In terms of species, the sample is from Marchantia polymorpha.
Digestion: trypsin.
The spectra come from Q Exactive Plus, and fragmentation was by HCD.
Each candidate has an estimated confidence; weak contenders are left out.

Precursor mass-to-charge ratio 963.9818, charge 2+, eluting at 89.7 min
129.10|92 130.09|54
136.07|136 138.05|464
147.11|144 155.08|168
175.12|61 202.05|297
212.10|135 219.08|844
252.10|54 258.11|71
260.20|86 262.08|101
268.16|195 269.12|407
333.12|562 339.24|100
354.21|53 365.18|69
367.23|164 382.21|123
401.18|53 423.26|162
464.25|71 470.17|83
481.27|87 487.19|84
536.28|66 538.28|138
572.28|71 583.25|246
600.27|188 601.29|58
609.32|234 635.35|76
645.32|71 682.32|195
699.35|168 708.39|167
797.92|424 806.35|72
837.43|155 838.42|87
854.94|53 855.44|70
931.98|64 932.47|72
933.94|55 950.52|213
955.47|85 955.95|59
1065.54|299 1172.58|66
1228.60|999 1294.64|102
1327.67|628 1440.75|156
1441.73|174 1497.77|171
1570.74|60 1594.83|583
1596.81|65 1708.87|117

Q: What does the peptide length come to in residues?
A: Residue count: 17.

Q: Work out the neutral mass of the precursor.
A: 1925.949 Da, i.e. (m/z − 1.00728) × 2.

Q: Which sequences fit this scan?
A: AM(ox)NPGLVYDLEVADYIK
Reliability: 99%

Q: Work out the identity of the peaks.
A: 129.10 [y1-H2O] | 130.09 [y1-NH3] | 136.07 [imm. Y] | 147.11 [y1] | 155.08 [b2-CH4SO] | 212.10 [int NP] | 219.08 [b2] | 260.20 [y2] | 262.08 [int M(ox)N] | 268.16 [int PGL] | 269.12 [b3-CH4SO] | 333.12 [b3] | 367.23 [int PGLV] | 382.21 [int NPGL] | 423.26 [y3] | 470.17 [b5-NH3] | 487.19 [b5] | 536.28 [b6-CH4SO] | 538.28 [y4] | 572.28 [a6] | 583.25 [b6-NH3] | 600.27 [b6] | 609.32 [y5] | 635.35 [b7-CH4SO] | 645.32 [int PGLVYD] | 682.32 [b7-NH3] | 699.35 [b7] | 708.39 [y6] | 797.92 [y14^2] | 837.43 [y7] | 854.94 [y15^2] | 855.44 [y15^2 M+1] | 931.98 [parent-CH4SO^2] | 950.52 [y8] | 955.47 [parent-NH3^2] | 1065.54 [y9] | 1228.60 [y10] | 1327.67 [y11] | 1440.75 [y12] | 1497.77 [y13] | 1594.83 [y14] | 1708.87 [y15]

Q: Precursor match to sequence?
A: The calculated value is m/z 963.9795, and the resulting error is +2.4 ppm.

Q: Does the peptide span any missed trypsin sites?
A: No missed cleavages.